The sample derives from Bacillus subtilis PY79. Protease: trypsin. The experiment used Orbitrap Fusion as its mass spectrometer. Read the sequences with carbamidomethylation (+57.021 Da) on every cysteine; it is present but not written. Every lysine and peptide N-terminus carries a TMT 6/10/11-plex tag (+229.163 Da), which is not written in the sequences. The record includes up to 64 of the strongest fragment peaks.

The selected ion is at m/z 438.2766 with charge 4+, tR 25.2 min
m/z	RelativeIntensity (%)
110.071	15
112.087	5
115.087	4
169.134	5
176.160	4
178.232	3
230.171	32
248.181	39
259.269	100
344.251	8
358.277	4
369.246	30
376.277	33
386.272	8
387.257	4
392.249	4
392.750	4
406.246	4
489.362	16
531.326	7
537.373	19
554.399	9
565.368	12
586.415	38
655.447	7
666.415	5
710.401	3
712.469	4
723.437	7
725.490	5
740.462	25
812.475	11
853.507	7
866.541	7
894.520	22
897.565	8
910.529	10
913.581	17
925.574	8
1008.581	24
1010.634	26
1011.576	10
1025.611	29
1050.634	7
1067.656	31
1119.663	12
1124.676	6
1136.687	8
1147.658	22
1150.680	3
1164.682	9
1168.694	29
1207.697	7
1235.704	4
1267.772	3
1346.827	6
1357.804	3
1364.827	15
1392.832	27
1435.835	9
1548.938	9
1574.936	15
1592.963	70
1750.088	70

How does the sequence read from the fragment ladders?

For the precursor at m/z 438.2766 in charge state 4+, the neutral mass is 1749.077 Da.

y-ion ladder, read starting at the C-terminus, from H2O plus a proton (19.018):
y1 376.277: +357.259 = K(+229.16)
y2 489.362: +113.085 = L/I
y3 586.415: +97.053 = P
y 913.581: +327.166 = an open gap
y 1010.634: +97.053 = P
y 1067.656: +57.022 = G
y 1168.694: +101.038 = T
y 1267.772: +99.078 = V
y 1364.827: +97.055 = P
Final y -> MH+: 385.26 = R with the terminal +229.16

Here is the b series, read from the N-terminus and starting from a proton (1.007):
b1 386.272: +385.265 = R with the terminal +229.16
b 740.462: +354.190 = an open gap
b 1008.581: +268.119 = tentatively H + M, order unknown
b 1164.682: +156.101 = R
Subtract the last b ion from the whole peptide (MH+, less water): 567.39 = an open gap

From b 1008.581, y 913.581 and the neutral mass: 171.07 = tentatively G + N, order unknown

Partial sequence: RPVTGP<gap 171.07>RPLK. L is written for L/I.

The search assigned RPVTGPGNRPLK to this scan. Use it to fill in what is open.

The gap of 171.07 is GN, calculated 171.064.
The peptide's calculated mass is 1749.078 Da.

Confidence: secure, 99%
Peak labels:
  112.087 imm. R-NH3
  230.171 tag ion
  358.277 a1
  376.277 y1
  386.272 b1
  489.362 y2
  554.399 a3
  565.368 b3-NH3
  586.415 y3
  666.415 b4-NH3
  712.469 a5
  723.437 b5-NH3
  725.490 y4-NH3
  740.462 b5
  913.581 y6
  1008.581 b8
  1010.634 y7
  1050.634 y8-NH3
  1067.656 y8
  1136.687 a9
  1147.658 b9-NH3
  1164.682 b9
  1168.694 y9
  1267.772 y10
  1346.827 y11-H2O
  1357.804 b11-NH3
  1364.827 y11
  1750.088 precursor